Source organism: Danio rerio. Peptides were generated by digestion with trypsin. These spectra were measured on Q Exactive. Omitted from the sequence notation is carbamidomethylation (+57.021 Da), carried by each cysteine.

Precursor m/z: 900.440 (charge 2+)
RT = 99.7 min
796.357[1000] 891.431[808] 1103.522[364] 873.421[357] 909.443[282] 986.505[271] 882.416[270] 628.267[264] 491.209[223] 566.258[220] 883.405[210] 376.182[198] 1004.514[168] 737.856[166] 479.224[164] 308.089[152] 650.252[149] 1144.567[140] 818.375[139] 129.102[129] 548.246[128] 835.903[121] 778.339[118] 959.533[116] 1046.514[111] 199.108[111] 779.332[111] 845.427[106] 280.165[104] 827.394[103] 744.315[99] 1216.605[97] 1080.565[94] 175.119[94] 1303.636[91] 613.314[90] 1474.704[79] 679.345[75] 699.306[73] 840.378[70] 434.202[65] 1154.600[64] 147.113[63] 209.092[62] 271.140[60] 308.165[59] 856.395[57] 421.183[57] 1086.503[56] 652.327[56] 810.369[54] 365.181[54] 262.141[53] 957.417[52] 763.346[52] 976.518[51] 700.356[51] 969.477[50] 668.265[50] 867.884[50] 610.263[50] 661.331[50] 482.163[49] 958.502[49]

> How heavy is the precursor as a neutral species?
1798.865 Da [(m/z − 1.00728) × 2].

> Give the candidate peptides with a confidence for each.
EPVGNSIGHLPAHDNDK
Posterior probability: 0.99
Lower-ranked matches: none

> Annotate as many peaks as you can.
147.113  y1
262.141  y2
376.182  y3
491.209  y4
628.267  y5
699.306  y6
796.357  y7
909.443  y8
1103.522  y10
1216.605  y11
1303.636  y12
652.327  y12^2
1474.704  y14
737.856  y14^2
891.431  b9
1004.514  b10
129.102  y1-H2O
610.263  y5-H2O
779.332  y7-NH3
1086.503  y10-NH3
209.092  b2-H2O
365.181  b4-H2O
479.224  b5-H2O
566.258  b6-H2O
679.345  b7-H2O
873.421  b9-H2O
986.505  b10-H2O
1154.600  b12-H2O
818.375  b16-H2O^2
199.108  a2
976.518  a10
271.140  int. VGN
421.183  int. PAHD
482.163  int. HDND
650.252  int. PAHDND